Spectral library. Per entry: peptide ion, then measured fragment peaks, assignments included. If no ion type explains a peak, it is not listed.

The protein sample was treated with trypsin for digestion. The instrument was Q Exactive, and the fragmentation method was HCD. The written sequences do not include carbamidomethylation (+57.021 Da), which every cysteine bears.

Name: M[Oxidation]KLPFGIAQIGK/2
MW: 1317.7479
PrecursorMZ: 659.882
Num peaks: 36
101.071 8 imm(Q)
120.081 10 imm(F)
129.102 56 y1-H2O
130.086 7 y1-NH3
143.118 4 internal GI-CO
147.112 16 y1
171.112 4 internal GI
185.128 5 internal IA
186.123 8 y2-H2O
200.103 9 internal AQ
204.134 28 y2
211.144 6 internal LP
212.139 48 b2-CH4SO
217.133 5 internal PF-CO
245.128 5 internal PF
258.127 8 b2-H2O
259.111 11 b2-NH3
276.137 96 b2
302.149 9 internal PFG
317.218 16 y3
325.223 44 b3-CH4SO
361.225 7 a3
371.210 17 b3-H2O
389.221 91 b3
415.233 15 internal LPFG
428.250 6 y4-NH3
445.276 10 y4
465.774 4 y9^2+
486.271 9 b4
516.313 18 y5
614.328 22 internal PFGIAQ
686.418 15 y7
803.445 4 b7
833.486 8 y8
930.539 100 y9
1043.623 18 y10
Conf.: secure, 99%